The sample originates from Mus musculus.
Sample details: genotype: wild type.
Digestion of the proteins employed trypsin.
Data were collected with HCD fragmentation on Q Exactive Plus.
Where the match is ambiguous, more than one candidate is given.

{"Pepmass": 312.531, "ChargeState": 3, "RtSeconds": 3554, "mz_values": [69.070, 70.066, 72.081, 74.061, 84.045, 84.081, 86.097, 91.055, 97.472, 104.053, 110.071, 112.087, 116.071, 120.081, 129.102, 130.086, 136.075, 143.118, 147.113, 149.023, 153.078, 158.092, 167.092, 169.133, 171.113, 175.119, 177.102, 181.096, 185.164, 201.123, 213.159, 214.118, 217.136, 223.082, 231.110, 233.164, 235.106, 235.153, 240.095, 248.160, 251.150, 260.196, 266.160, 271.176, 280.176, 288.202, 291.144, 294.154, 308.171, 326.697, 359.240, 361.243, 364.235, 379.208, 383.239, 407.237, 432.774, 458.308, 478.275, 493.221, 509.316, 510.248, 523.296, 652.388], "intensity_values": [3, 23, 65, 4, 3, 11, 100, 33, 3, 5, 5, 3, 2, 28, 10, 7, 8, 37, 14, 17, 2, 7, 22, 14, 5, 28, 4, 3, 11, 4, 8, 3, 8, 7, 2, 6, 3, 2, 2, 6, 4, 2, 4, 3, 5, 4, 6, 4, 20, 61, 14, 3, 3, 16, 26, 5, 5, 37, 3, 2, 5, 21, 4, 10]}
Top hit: AVLH(+57.02)VALR, fairly confident
Mods: carbamidomethylation on H4
Monoisotopic mass: 934.5712 Da
Share of listed intensity explained: 59%
Cleavages seen: 7 of 7
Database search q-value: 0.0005
Observed mass: 934.571 Da
Peak annotations: imm(V) = 72.081 | imm(L/I) = 86.097 | imm(H) = 110.071 | imm(R-NH3) = 112.087 | a2 = 143.118 | y1-NH3 = 158.092 | b2 = 171.113 | y1 = 175.119 | int VL-CO = 185.164 | int VL = 213.159 | int H(+57.02)V-CO = 266.160 | y2-NH3 = 271.176 | int LH(+57.02)-CO = 280.176 | y2 = 288.202 | int H(+57.02)V = 294.154 | int LH(+57.02) = 308.171 | y5++ = 326.697 | y3 = 359.240 | y6++ = 383.239 | int VLH(+57.02) = 407.237 | y7++ = 432.774 | y4 = 458.308 | b4 = 478.275 | y5 = 652.388